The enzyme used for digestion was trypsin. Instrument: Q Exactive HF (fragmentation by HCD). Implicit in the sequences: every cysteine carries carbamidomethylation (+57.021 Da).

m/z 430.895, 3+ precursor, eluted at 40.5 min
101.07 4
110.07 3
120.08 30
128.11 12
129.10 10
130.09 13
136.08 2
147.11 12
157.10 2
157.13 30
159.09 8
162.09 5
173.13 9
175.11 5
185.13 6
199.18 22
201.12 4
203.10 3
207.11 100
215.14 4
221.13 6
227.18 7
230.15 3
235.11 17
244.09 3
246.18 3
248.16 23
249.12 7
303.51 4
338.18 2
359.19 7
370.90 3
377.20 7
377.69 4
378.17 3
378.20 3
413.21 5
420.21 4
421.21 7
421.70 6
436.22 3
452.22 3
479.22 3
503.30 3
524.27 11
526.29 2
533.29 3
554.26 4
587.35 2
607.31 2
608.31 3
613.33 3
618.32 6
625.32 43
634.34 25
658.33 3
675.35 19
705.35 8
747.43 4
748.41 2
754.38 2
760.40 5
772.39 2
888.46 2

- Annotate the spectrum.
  {"y1": 147.11, "y3": 413.21, "y3(2+)": 207.11, "y4": 526.29, "y5": 613.33, "y6": 760.40, "y7": 888.46, "b2": 203.10, "y1-18": 129.10, "y1-17": 130.09, "y7-17(2+)": 436.22, "a2": 175.11, "internal-SIH": 338.18, "Imm-Q": 101.07, "Imm-H": 110.07, "Imm-F": 120.08}

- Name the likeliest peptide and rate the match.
  1. TTSLQFSIHEK (firm)

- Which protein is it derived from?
  Flagellar protein FlaG (KB449_35850, A0ABT6TU72, Cohnella hashimotonis), residues 84 to 94.